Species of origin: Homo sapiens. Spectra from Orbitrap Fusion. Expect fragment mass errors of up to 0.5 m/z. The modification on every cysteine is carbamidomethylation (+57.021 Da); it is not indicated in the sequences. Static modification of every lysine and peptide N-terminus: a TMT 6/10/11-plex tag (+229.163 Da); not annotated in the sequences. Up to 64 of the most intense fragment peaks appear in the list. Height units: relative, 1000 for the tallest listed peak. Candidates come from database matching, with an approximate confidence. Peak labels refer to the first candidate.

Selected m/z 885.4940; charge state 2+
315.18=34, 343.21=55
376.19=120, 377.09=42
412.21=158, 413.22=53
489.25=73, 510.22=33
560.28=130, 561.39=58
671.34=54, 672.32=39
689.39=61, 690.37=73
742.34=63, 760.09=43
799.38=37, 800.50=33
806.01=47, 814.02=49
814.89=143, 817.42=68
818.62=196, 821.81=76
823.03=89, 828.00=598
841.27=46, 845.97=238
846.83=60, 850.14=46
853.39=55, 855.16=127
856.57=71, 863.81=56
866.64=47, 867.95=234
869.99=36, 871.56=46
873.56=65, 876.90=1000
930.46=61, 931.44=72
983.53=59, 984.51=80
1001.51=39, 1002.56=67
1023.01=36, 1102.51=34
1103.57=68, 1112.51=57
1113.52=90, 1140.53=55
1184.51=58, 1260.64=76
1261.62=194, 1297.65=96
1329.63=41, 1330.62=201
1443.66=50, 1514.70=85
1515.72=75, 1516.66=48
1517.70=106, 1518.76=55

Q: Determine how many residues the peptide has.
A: The peptide has 12 residues.

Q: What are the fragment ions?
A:
ion	m/z
y1	376.19
y2	489.25
y3	560.28
y4	689.39
y5	817.42
y6	930.46
y7	1001.51
y8	1102.51
y10	1260.64
b1	343.21
b2	510.22
y5-18	799.38
y7-17	984.51
y11-98	1329.63
b2-98	412.21
b6-98	742.34
b9-98	1112.51
a1	315.18
y1+i	377.09
b2-98+i	413.22
y3+i	561.39

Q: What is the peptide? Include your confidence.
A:
1. IS(ph)GTTALQEALK (0.98)

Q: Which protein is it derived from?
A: CAP-Gly domain-containing linker protein 1 (CLIP1, P30622), residues 347 to 358 (not unique: other genes encoding it, 1).

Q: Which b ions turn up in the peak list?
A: b1 and b2.